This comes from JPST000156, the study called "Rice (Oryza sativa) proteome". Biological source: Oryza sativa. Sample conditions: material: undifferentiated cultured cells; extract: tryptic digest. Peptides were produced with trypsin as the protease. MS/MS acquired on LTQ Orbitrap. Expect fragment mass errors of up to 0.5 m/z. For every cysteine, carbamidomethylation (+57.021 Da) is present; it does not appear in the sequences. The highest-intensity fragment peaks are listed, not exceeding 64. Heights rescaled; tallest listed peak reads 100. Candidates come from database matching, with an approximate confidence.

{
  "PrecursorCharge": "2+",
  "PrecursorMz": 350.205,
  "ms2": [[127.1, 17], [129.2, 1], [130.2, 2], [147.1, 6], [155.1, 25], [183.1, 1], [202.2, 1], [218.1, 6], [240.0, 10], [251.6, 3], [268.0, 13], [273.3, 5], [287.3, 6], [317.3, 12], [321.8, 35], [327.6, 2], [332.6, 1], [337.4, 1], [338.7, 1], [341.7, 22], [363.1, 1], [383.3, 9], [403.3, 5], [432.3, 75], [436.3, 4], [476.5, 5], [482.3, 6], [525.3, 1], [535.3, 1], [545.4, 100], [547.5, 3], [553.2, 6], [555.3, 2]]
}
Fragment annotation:
m/z 127.1: a2+
m/z 130.2: y1-NH3+
m/z 147.1: y1+
m/z 155.1: b2+
m/z 218.1: y2+
m/z 240.0: a3+
m/z 268.0: b3+
m/z 273.3: y5++
m/z 317.3: y3+
m/z 321.8: y6++
m/z 383.3: b4+
m/z 432.3: y4+
m/z 482.3: b5+
m/z 545.4: y5+
m/z 553.2: b6+
Best hit: GPIDVAK
Probability: 99%
PTMs: none | Elemental formula: C31H54N8O10 | Explained intensity: 84% | Backbone bonds with an ion: 6 of 6 | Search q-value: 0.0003 | Protein match: Os10g0573800 protein (Os10g0573800, A3C7K0) | Species: Oryza sativa | Neutral mass: 698.395 Da